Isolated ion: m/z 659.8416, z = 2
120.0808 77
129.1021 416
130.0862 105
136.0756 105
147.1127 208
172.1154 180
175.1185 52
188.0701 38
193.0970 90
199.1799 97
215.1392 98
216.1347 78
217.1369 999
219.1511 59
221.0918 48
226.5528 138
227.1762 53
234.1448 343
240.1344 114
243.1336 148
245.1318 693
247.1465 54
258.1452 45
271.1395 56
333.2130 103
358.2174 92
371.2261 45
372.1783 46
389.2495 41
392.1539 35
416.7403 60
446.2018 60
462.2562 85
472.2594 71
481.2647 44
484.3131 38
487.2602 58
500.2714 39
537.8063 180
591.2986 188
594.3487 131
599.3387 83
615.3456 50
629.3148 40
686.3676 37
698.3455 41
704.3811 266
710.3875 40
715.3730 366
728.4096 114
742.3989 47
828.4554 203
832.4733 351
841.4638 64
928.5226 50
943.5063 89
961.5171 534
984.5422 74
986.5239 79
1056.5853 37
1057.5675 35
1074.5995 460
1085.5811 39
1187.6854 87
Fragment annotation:
y1 +R: 175.1185
y3 +TL: 389.2495
y6 +PND: 715.3730
y7 +I: 828.4554
y9 +GV: 984.5422
b2 +GY: 221.0918
b4 +NG: 392.1539
y6-17: 698.3455
a2: 193.0970
immonium Y: 136.0756
Interpretation: GYNGVIPNDTLR (strong, 90%)
Molecular formula: C57H91N17O19
Precursor error: +0.7 ppm
Intensity explained: 12%
Backbone bonds with an ion: 7 of 11
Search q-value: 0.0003
Protein match: Phosphomannomutase (Ferpe_0261, H9UA64)
Species: Fervidobacterium pennivorans
Precursor neutral mass: 1317.669 Da
Residues the ladder does not order: G1-Y2, P7-D9, T10-L11

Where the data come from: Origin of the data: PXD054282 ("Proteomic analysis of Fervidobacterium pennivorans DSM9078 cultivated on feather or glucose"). The origin of the sample is Fervidobacterium pennivorans DSM 9078. The sample: strain: DSM 9078; genome: CP003260. The sample was digested using trypsin. The measurements were made on Orbitrap Exploris 480.